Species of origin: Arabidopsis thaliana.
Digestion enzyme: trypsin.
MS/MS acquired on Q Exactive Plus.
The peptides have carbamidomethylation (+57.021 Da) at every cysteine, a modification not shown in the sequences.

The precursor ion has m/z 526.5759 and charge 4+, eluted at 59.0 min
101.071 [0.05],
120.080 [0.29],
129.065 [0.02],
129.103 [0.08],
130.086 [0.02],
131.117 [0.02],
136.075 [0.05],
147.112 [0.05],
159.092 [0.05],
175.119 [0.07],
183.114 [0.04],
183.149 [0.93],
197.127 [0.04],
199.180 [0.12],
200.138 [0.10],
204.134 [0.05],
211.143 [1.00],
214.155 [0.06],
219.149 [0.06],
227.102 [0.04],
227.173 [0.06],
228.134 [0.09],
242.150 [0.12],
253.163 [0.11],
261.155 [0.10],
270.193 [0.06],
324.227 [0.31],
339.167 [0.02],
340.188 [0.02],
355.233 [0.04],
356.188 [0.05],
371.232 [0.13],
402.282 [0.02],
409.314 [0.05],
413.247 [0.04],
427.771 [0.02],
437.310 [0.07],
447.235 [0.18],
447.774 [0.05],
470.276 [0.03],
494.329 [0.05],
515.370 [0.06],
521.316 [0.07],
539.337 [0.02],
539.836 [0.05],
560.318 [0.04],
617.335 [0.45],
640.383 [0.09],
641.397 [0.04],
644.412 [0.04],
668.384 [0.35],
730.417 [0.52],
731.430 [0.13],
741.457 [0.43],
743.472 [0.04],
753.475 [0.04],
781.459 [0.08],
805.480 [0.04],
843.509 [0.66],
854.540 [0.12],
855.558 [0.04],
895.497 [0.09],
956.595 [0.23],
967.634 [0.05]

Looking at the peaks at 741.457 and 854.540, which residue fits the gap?
Here the gap is 113.083, a match for leucine or isoleucine (L/I) with its residue mass of 113.084.

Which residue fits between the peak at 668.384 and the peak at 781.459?
A difference of 113.075 is observed; it matches leucine or isoleucine (L/I), residue mass 113.084.

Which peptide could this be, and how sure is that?
#1 IRPPGFINLQILPELVKR	99%

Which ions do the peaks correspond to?
immonium Q	101.071
immonium F	120.080
y1	175.119
b2-NH3	253.163
b2	270.193
internal ILP	324.227
internal LQI	355.233
internal NLQ	356.188
y6²⁺	371.232
y3	402.282
y7²⁺	427.771
y4	515.370
b5	521.316
y9-H2O²⁺	539.337
y9-NH3²⁺	539.836
b10-NH3²⁺	560.318
y5	644.412
b6	668.384
y6	741.457
a7	753.475
b7	781.459
y7	854.540
b8	895.497
y8	967.634

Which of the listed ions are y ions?
y1, y3, y4, y5, y6, y7 and y8.

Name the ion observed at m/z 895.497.
m/z 895.497 represents b8, namely the first 8 residues (IRPPGFIN), charge 1+.